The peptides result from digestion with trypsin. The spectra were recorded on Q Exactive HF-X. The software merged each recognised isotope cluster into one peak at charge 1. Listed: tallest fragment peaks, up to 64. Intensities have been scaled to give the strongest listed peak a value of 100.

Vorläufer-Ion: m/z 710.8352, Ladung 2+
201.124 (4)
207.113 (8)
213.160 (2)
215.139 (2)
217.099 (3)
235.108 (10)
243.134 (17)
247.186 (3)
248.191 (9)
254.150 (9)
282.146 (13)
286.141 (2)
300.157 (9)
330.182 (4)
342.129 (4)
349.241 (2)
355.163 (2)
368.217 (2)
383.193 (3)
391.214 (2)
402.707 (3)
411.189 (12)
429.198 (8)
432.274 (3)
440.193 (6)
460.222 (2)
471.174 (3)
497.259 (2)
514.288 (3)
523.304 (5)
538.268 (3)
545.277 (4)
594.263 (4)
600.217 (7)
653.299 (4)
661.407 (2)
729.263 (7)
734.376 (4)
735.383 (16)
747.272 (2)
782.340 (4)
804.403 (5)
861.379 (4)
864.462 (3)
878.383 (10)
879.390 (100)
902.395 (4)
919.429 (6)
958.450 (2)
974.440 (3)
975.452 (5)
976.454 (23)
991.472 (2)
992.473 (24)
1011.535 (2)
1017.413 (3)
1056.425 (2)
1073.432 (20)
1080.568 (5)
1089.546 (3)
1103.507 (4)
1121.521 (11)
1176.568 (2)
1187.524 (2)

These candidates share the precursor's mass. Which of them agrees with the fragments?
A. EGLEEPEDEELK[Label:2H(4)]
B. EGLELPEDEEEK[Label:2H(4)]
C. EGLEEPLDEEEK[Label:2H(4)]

B.

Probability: 0.99
Peak assignments: 538.268 is y(4) | 653.299 is y(5) | 782.340 is y(6) | 879.390 is y(7) | 440.193 is y(7)^2 | 992.473 is y(8) | 1121.521 is y(9) | 300.157 is b(3) | 429.198 is b(4) | 391.214 is y(3)-18 | 861.379 is y(7)-18 | 975.452 is y(8)-17 | 1103.507 is y(9)-18 | 282.146 is b(3)-18 | 411.189 is b(4)-18 | 215.139 is internal LE-28 | 243.134 is internal LE | 342.129 is internal PED | 471.174 is internal PEDE | 600.217 is internal PEDEE | 729.263 is internal PEDEEE